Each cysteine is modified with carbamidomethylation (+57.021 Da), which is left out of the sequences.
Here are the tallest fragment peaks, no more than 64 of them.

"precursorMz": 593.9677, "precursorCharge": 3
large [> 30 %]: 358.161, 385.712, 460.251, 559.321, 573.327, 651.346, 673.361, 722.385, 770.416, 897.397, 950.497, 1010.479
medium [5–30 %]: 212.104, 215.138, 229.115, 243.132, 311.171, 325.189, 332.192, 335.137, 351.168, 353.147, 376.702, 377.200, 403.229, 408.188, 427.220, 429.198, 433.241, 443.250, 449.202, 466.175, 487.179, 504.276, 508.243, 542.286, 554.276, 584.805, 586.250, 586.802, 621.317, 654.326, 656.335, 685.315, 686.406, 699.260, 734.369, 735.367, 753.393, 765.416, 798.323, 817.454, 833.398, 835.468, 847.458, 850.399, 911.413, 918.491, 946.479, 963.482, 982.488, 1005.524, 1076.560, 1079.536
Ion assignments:
- 311.171: int PNV
- 325.189: int LPN
- 377.200: y7-NH3++
- 385.712: y7++
- 403.229: y3
- 449.202: b8++
- 460.251: y4
- 487.179: int AHM(+15.99)M
- 554.276: b5
- 559.321: y5
- 621.317: b6-CH4SO
- 656.335: y6-NH3
- 673.361: y6
- 685.315: b6
- 753.393: y7-NH3
- 770.416: y7
- 833.398: b8-CH4SO
- 897.397: b8
- 946.479: b9-CH4SO
- 982.488: a9
- 1010.479: b9
Proposed sequence: VVAHM(+15.99)MPDLPNVGVER (prob. 95%)
Modifications: oxidation on M5; Elemental formula: C76H126N22O23S2; Precursor mass error: +0.3 ppm; Observed mass: 1778.881 Da

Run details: The sample was sourced from Arabidopsis thaliana. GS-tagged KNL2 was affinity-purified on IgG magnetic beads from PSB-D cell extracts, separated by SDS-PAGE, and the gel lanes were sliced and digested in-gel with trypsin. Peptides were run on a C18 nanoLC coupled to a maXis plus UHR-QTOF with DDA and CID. Conditions of this sample: extract: IgG bead affinity purification, in-gel tryptic digest. Protein cleavage by trypsin. Instrument = maXis.